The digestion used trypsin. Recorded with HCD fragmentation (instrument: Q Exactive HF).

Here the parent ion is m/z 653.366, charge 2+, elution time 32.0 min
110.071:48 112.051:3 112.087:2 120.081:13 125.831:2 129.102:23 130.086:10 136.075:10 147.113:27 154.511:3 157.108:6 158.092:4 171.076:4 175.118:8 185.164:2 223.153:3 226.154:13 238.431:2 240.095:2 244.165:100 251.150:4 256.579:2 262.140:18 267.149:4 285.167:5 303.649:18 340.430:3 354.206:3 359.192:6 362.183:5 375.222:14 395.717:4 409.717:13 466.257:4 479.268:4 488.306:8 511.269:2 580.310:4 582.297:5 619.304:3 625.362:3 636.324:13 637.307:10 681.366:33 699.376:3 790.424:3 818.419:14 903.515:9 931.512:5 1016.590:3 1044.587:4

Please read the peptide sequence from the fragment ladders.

The 2+ precursor at m/z 653.366 corresponds to a neutral mass of 1304.717 Da.

y series, read from the C-terminus, beginning at water plus a proton (19.018):
y1 147.113: +128.095 = K
y2 262.140: +115.027 = D
y3 375.222: +113.082 = L/I
y4 488.306: +113.084 = L/I
y5 625.362: +137.056 = H
Taking the last y ion from MH+ leaves 680.36 = a gap of unknown composition

Beginning at a proton (1.007), read the b ions from the N-terminus:
b2 285.167: +284.160 = a gap consistent with Q + R
b4 511.269: +226.102 = a gap consistent with E + P
b5 582.297: +71.028 = A
b6 681.366: +99.069 = V
b7 818.419: +137.053 = H
b8 931.512: +113.093 = L/I
b9 1044.587: +113.075 = L/I
The last b ion falls 243.13 short of MH+ minus water, which corresponds to a gap consistent with D + K, or R + S

Sequence with mass gaps: <gap 284.160><gap 226.102>AVHLLDK. L stands for leucine or isoleucine, which have the same mass.

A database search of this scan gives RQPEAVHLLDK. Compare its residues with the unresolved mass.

Gap 284.160 -> RQ (284.160)
Gap 226.102 -> PE (226.095)
Whole peptide: calculated 1304.720 Da, measured 1304.717.

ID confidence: 99%
Identified fragments:
mz,ion
110.071,immonium H
112.087,immonium R-NH3
129.102,y1-H2O
130.086,y1-NH3
147.113,y1
223.153,internal HL-CO
251.150,internal HL
262.140,y2
285.167,b2
354.206,y6-NH3^2
375.222,y3
409.717,b7^2
466.257,b8^2
488.306,y4
511.269,b4
580.310,b10^2
582.297,b5
625.362,y5
681.366,b6
790.424,a7
818.419,b7
903.515,a8
931.512,b8
1016.590,a9
1044.587,b9